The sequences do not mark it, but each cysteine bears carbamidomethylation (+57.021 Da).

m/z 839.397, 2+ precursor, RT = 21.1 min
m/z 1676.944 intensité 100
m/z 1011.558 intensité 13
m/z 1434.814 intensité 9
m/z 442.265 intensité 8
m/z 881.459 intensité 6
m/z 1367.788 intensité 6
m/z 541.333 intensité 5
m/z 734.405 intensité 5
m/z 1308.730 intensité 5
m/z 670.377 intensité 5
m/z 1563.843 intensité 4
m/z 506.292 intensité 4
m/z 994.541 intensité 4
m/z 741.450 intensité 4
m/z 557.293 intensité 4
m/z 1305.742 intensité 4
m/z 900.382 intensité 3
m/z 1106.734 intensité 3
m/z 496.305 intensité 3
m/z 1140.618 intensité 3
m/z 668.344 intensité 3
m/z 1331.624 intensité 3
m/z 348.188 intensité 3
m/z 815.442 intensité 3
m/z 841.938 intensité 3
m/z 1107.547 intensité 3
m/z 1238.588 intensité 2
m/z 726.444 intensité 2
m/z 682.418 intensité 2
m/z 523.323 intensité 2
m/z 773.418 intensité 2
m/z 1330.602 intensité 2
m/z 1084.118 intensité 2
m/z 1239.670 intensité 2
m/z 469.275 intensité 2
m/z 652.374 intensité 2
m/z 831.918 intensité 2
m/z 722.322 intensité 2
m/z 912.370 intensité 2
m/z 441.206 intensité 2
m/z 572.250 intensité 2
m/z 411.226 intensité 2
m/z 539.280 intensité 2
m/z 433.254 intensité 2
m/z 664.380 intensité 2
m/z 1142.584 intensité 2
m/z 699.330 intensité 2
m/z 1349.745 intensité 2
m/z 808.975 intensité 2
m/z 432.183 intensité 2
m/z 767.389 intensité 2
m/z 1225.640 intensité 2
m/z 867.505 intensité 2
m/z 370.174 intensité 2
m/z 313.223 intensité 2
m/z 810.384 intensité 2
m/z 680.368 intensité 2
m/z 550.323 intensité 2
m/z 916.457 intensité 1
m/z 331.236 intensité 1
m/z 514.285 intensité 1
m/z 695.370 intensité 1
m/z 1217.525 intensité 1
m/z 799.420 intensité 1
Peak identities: nothing assigned
Match: unknown
Neutral mass: 1676.779 Da

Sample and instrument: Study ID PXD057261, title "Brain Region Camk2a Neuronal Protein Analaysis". In terms of species, the sample is from Mus musculus. Camk2a+ excitatory neurons in mice were labelled in vivo with a cell-type-specific BONCAT tool (mutant PheRS expressed under Camk2a-Cre), brain regions were dissected, and labelled nascent proteins were enriched and analysed by LC-MS. These runs compare cortex from a BONCAT transgenic mouse with a wild-type background control to identify labelled neuronal proteins. Brain tissue sonicated in urea/SDS lysis buffer, lipid and nucleic acid removal, pre-clearing, enrichment of azide-labelled proteins on DBCO agarose beads, digestion, desalting; nanoElute C18 25 cm, 32 min gradient, timsTOF Pro DDA-PASEF. Sample conditions: extract: BONCAT-labelled protein enrichment (DBCO beads). Digested with trypsin. Tandem mass spectra were obtained on timsTOF Pro.